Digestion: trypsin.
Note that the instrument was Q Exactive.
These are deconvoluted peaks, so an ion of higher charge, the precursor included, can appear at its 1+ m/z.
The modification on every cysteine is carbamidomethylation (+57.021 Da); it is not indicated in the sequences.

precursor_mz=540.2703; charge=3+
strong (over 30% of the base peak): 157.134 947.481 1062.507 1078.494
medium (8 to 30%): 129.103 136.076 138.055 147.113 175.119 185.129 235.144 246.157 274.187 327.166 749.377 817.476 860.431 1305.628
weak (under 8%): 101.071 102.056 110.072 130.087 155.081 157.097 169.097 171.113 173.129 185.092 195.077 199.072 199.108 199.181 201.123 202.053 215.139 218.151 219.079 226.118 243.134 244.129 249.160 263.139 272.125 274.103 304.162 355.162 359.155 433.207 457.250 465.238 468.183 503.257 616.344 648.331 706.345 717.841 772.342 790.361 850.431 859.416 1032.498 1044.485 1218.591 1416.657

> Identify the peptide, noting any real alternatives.
- ALESGVDPTTSKEER: confident

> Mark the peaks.
m/z 102.056: imm. E
m/z 129.103: internal GV-CO
m/z 157.097: internal GV
m/z 157.134: a2
m/z 171.113: internal PT-CO
m/z 175.119: y1
m/z 185.129: b2
m/z 199.108: internal PT
m/z 215.139: internal LE-CO
m/z 226.118: internal SGV-H2O
m/z 243.134: internal LE
m/z 244.129: internal SGV
m/z 272.125: internal GVD
m/z 274.103: internal ESG
m/z 304.162: y2
m/z 359.155: internal SGVD
m/z 433.207: y3
m/z 465.238: y8-H2O^2
m/z 648.331: y5
m/z 717.841: y13^2
m/z 749.377: y6
m/z 850.431: y7
m/z 947.481: y8
m/z 1062.507: y9
m/z 1218.591: y11
m/z 1305.628: y12
m/z 1416.657: y13-H2O

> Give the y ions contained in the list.
y1, y2, y3, y5, y6, y7, y8, y9, y11, y12 and y13.

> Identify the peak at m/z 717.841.
The annotation at m/z 717.841 is y13^2, which stands for the last 13 residues (ESGVDPTTSKEER), charge 2+.

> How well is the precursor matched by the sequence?
By calculation the m/z is 540.2688, which means an error of +2.8 ppm.